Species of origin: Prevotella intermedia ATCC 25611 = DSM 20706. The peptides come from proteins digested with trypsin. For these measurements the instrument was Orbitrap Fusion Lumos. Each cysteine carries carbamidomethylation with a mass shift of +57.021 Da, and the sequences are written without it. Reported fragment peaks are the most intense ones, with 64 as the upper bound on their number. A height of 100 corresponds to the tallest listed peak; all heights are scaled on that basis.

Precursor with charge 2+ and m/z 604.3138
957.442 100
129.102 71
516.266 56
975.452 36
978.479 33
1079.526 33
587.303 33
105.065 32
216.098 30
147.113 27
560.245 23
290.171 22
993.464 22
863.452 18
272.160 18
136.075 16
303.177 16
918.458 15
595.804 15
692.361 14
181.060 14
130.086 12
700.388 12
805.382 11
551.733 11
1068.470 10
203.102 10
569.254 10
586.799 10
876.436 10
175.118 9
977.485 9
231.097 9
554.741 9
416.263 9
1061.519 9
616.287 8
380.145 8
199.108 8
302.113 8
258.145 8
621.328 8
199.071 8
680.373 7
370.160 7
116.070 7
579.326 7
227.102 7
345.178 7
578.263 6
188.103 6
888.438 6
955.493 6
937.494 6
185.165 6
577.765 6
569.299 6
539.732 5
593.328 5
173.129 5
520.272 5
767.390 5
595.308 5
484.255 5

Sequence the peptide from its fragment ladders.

Since the precursor at m/z 604.3138 has charge 2+, its neutral mass is 1206.613 Da.

For the y series, read from the C-terminus and start from water plus a proton (19.018):
y1 147.113: +128.095 = K
y2 290.171: +143.058 = E(+14.02)
y4 516.266: +226.095 = a gap that may be E + P (this step gives no order)
y5 587.303: +71.037 = A
y6 700.388: +113.085 = L/I
y7 863.452: +163.064 = Y
y8 978.479: +115.027 = D
y9 1079.526: +101.047 = T
End of the y ladder to MH+: 128.09 = K

b ladder from the N-terminus, baseline proton = 1.007:
b ion 345.178: +344.171 = a stretch that the mass alone does not identify
b ion 621.328: +276.150 = a gap that may be L/I + Y (this step gives no order)
b ion 692.361: +71.033 = A
b ion 918.458: +226.097 = a gap that may be E + P (this step gives no order)
b ion 1061.519: +143.061 = E(+14.02)
Step from the last b ion to MH+ less water: 128.09 = K

These singly charged ions give only part of the sequence: KTDYLA(226.097 Da)E[+14.0157]K. Mass does not tell L from I, so L stands for either.

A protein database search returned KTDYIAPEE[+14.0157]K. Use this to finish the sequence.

226.097 Da is PE, whose residues add up to 226.095.
Peptide mass: 1206.613 Da (calculated).

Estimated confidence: probable
Assignments: y1-H2O = 129.102 | y4 = 516.266 | y8 = 978.479 | y9 = 1079.526 | y5 = 587.303 | y1 = 147.113 | y2 = 290.171 | y7 = 863.452 | y2-H2O = 272.160 | imm(Y) = 136.075 | b8 = 918.458 | parent-NH3++ = 595.804 | b6 = 692.361 | y1-NH3 = 130.086 | y6 = 700.388 | b9 = 1061.519 | int(TDY) = 380.145 | b5 = 621.328 | int(PEE[+14.0157]) = 370.160 | b3 = 345.178 | y5-H2O = 569.299 | a5 = 593.328 | parent-H2O++ = 595.308